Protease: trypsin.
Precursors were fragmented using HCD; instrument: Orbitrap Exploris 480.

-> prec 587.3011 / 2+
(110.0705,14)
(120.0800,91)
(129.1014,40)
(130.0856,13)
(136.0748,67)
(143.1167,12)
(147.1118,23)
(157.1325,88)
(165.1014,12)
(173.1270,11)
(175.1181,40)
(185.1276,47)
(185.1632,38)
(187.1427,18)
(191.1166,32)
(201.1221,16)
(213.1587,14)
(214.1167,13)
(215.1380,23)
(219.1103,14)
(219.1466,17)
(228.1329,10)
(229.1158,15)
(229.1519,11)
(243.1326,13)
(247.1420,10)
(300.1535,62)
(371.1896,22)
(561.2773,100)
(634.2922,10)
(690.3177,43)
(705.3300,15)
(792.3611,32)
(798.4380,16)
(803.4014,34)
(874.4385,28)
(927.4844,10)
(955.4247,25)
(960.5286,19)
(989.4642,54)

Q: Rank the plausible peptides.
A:
1) ALDALEPAMSR 99%

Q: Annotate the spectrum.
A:
a2: 157.1325
y1: 175.1181
b2: 185.1276
int LD-CO: 201.1221
int LE-CO: 215.1380
int LD: 229.1158
int LE: 243.1326
b3: 300.1535
b4: 371.1896
y5: 561.2773
y6: 690.3177
y7: 803.4014
y8: 874.4385
y9: 989.4642

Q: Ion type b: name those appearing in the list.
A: b2, b3 and b4.

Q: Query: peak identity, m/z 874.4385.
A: The signal at m/z 874.4385 is annotated y8: the last 8 residues (ALEPAMSR), charge 1+.

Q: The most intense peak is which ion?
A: The peak at m/z 561.2773 is the ion y5, which here means the last 5 residues (PAMSR), charge 1+.